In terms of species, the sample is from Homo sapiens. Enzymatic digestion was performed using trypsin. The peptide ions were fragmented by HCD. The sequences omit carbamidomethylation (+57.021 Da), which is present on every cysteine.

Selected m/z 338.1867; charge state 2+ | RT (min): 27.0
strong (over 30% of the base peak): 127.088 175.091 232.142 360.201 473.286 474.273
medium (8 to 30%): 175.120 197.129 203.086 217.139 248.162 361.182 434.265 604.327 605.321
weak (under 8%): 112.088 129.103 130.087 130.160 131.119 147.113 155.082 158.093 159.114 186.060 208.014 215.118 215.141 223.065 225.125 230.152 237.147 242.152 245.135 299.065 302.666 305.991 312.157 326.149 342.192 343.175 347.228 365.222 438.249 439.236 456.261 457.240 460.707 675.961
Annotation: y1 +R (175.120) | y2 +G (232.142) | y3 +Q (360.201) | y4 +L (473.286) | y4^2 (237.147) | y5 +M (604.327) | y5^2 (302.666) | b2 +AM (203.086) | y1-NH3 (158.093) | y2-NH3 (215.118) | y3-H2O (342.192) | y3-NH3 (343.175) | y4-NH3 (456.261) | a2 (175.091) | ML-CO internal (217.139) | LQ internal (242.152) | ML internal (245.135) | imm R-NH3 (112.088)
Assignment: AMLQGR (confident)
Elemental formula: C27H50N10O8S; Calculated mass: 674.3534 Da; Precursor mass error: +8.1 ppm; Matched intensity: 53%; Bonds covered: 5 of 5; Taxon: Homo sapiens; Observed mass: 674.359 Da